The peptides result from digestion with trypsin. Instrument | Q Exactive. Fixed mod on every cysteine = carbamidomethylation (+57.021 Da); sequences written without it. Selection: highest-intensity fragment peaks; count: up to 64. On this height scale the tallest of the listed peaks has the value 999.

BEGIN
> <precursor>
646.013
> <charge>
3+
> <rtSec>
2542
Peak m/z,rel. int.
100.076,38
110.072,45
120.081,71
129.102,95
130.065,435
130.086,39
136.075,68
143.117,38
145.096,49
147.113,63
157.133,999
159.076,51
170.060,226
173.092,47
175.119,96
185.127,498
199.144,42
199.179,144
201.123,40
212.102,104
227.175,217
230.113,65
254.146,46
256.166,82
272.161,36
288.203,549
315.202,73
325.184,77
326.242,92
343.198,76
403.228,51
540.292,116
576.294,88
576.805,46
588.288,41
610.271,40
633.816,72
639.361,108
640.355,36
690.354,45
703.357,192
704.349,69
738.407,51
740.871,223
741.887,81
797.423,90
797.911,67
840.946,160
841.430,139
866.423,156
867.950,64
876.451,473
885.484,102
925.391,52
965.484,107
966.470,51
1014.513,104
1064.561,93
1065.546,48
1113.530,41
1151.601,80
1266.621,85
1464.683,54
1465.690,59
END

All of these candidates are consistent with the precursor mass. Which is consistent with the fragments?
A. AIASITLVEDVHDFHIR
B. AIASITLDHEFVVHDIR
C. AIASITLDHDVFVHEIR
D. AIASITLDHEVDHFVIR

B, i.e. AIASITLDHEFVVHDIR. Matching b and y ions: 12 for A, 18 for B, 14 for C and 15 for D.

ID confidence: very high, 99%
Identified fragments: 157.133 [a2], 288.203 [y2], 185.127 [b2], 876.451 [y15^2], 740.871 [y12^2], 840.946 [y14^2], 540.292 [y4], 639.361 [y5], 885.484 [y7], 175.119 [y1], 797.423 [y13^2], 576.294 [y9^2], 1266.621 [y10], 256.166 [b3], 1151.601 [y9], 325.184 [b4-H2O], 343.198 [b4], 315.202 [a4], 633.816 [y10^2], 120.081 [immonium F], 867.950 [y15-NH3^2], 403.228 [y3], 159.076 [int AS], 110.072 [immonium H], 690.354 [y11^2], 199.144 [int VV], 201.123 [int SI], 272.161 [int IAS]